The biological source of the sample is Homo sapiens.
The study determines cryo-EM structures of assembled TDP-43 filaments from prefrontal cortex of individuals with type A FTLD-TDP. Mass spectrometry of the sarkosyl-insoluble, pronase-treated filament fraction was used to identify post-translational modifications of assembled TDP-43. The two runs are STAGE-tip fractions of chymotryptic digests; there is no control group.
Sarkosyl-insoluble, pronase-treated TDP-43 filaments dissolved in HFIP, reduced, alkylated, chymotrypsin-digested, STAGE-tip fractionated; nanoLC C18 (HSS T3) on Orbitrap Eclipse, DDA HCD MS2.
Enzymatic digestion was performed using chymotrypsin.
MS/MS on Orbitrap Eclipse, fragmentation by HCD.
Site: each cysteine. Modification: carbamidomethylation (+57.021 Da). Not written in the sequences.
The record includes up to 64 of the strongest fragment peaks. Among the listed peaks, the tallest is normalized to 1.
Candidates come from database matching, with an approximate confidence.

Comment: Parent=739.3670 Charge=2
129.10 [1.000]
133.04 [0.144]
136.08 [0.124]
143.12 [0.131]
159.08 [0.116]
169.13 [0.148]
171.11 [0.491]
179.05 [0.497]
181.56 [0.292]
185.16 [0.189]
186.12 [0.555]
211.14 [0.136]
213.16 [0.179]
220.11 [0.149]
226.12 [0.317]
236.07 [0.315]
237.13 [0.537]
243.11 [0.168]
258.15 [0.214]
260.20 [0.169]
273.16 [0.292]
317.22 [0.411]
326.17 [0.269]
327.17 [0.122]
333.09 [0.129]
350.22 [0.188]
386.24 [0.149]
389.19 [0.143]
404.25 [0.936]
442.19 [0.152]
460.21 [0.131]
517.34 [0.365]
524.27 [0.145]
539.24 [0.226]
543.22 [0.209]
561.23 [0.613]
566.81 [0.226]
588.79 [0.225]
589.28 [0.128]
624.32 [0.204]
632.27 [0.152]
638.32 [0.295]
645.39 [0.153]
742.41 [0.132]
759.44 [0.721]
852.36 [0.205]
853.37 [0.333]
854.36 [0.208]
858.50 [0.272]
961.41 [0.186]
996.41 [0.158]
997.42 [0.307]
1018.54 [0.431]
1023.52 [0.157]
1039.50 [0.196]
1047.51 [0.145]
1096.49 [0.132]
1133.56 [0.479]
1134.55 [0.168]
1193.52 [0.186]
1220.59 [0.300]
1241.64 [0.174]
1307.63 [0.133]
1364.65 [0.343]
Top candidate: LGSSDCVNQISGKL - 0.99
Chemical formula: C60H104N18O23S; Calculated monoisotopic mass: 1476.7242 Da; Precursor mass error: -3.2 ppm; Intensity explained: 40%; Bond coverage: 12 of 13; Measured neutral mass: 1476.719 Da; Residues the ladder does not order: K13-L14
Fragment matches: y2 (260.20), y3 (317.22), y4 (404.25), y5 (517.34), y6 (645.39), y7 (759.44), y8 (858.50), y9 (1018.54), y10 (1133.56), y11 (1220.59), y12 (1307.63), y13 (1364.65), b2 (171.11), b3 (258.15), b5 (460.21), b9 (961.41), y4-H2O (386.24), y7-NH3 (742.41), b4-H2O (327.17), b5-H2O (442.19), a2 (143.12), int(SGK) (273.16), immonium C(cam) (133.04)